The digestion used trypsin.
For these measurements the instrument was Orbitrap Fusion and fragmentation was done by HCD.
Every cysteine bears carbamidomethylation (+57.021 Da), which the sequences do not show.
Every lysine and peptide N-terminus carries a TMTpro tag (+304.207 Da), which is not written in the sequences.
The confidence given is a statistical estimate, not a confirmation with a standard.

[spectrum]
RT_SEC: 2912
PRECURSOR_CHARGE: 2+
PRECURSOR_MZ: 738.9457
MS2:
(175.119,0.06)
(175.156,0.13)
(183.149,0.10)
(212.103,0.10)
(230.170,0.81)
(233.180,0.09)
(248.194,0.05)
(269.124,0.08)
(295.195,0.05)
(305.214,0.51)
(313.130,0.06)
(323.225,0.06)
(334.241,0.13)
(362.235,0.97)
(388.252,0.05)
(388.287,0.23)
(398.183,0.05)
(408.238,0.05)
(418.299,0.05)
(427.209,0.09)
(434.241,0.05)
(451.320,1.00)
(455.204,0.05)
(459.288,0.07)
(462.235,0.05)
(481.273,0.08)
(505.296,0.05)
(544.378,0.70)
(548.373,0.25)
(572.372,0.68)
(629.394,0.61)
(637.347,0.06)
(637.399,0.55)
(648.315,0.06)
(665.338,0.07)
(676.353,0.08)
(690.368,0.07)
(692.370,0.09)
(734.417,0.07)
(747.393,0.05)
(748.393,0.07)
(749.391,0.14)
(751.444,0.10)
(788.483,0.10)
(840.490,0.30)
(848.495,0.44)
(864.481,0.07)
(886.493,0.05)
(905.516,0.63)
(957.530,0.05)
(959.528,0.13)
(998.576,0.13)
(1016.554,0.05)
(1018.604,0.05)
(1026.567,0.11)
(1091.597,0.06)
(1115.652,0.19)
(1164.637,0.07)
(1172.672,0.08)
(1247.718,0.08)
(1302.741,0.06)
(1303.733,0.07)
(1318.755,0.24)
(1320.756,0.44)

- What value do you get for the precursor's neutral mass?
  1475.877 Da, calculated as (m/z − 1.00728) × 2.

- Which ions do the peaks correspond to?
  y1 (451.320); b1 (362.235); a3 (544.378); b3 (572.372); y5 (905.516); b4 (629.394); y2 (637.399); intact tag (305.214); y4 (848.495); b6 (840.490); y7 (1115.652); a1 (334.241); a7 (998.576); b7 (1026.567); int(PN) (212.103); y3 (751.444); int(GPN) (269.124); b2 (459.288); int(PLGPNW) (665.338); y3-NH3 (734.417); y6 (1018.604); int(PNW) (398.183); int(GPNW) (455.204)

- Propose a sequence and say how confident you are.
  GPLGPNWK
Match confidence: almost certain, 99%